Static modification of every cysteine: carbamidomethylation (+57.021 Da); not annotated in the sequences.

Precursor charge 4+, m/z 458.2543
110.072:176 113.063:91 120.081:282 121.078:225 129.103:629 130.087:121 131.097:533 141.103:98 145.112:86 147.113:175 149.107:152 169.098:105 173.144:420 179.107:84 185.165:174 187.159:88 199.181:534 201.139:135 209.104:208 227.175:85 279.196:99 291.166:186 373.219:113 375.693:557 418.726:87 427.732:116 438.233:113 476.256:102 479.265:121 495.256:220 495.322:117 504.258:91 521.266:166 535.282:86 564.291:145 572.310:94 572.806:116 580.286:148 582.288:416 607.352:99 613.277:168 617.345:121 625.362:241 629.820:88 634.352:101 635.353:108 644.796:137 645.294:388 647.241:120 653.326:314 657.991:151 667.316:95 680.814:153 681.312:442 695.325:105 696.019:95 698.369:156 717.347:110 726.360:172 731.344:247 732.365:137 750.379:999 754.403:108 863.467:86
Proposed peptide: LIAHSM(ox)GLKLPASGFGSK, very strong, 99%
Chemical formula: C82H136N22O23S
Precursor error: +0.6 ppm
Neutral mass: 1828.988 Da
Explained peaks: imm H (110.072), imm F (120.081), y1-H2O+ (129.103), y1-NH3+ (130.087), internal PA-CO (141.103), y1+ (147.113), internal PA (169.098), a2+ (199.181), internal AH (209.104), b2+ (227.175), y3+ (291.166), y8++ (375.693), y4+ (438.233), y5+ (495.256), y16+++ (535.282), y6+ (582.288), y7+ (653.326), y14++ (698.369), b7+ (726.360), y8-H2O+ (732.365), y8+ (750.379), y9+ (863.467)

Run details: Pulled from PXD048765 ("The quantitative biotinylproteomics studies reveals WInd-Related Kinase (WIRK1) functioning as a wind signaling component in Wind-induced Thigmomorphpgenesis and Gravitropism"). The biological material was derived from Arabidopsis thaliana. Sample conditions: material: aerial parts; treatment: wind 4 m/s for 5 min; genotype: MKK1-TurboID transgenic. Measurements were performed with Orbitrap Fusion Lumos as the instrument.